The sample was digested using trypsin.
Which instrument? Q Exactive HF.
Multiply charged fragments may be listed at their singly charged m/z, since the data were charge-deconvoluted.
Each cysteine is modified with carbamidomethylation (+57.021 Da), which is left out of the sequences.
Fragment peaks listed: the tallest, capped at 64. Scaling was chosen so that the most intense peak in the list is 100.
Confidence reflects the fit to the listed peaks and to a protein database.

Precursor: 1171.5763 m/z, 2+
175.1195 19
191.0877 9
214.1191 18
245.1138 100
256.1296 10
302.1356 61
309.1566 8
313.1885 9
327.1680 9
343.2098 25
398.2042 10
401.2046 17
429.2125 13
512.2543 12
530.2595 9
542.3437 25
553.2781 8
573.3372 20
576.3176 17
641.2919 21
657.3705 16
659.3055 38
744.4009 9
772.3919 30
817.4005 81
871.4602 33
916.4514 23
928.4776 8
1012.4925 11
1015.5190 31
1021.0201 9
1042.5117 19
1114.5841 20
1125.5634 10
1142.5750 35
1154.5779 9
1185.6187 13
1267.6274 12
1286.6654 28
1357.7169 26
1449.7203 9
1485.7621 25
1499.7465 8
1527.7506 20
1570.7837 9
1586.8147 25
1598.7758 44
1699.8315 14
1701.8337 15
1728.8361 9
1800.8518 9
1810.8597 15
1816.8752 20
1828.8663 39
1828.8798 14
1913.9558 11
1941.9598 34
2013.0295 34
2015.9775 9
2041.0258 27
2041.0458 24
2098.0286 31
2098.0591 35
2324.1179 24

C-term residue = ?
Glutamate, written E.

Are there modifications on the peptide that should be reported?
No modifications to list.

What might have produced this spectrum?
- AAAVTCSRPGAQPPYATELVGPE	almost certain, 99%

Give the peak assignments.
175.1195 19 none
191.0877 9 none
214.1191 18 b_3
245.1138 100 y_2
256.1296 10 none
302.1356 61 y_3
309.1566 8 none
313.1885 9 b_4
327.1680 9 none
343.2098 25 none
398.2042 10 none
401.2046 17 y_4
429.2125 13 int(PPYA)
512.2543 12 none
530.2595 9 int(PPYAT)
542.3437 25 none
553.2781 8 none
573.3372 20 none
576.3176 17 none
641.2919 21 none
657.3705 16 none
659.3055 38 int(PPYATE)
744.4009 9 none
772.3919 30 none
817.4005 81 b_8
871.4602 33 none
916.4514 23 none
928.4776 8 none
1012.4925 11 b_20-17^2+
1015.5190 31 none
1021.0201 9 b_20^2+
1042.5117 19 b_11
1114.5841 20 none
1125.5634 10 none
1142.5750 35 none
1154.5779 9 y_11-18
1185.6187 13 none
1267.6274 12 b_13
1286.6654 28 none
1357.7169 26 none
1449.7203 9 none
1485.7621 25 none
1499.7465 8 a_15
1527.7506 20 b_15
1570.7837 9 a_16
1586.8147 25 none
1598.7758 44 b_16
1699.8315 14 b_17
1701.8337 15 none
1728.8361 9 none
1800.8518 9 none
1810.8597 15 b_18-18
1816.8752 20 none
1828.8663 39 b_18
1828.8798 14 none
1913.9558 11 a_19
1941.9598 34 b_19
2013.0295 34 a_20
2015.9775 9 none
2041.0258 27 b_20
2041.0458 24 none
2098.0286 31 b_21
2098.0591 35 none
2324.1179 24 none

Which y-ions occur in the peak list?
y2, y3 and y4.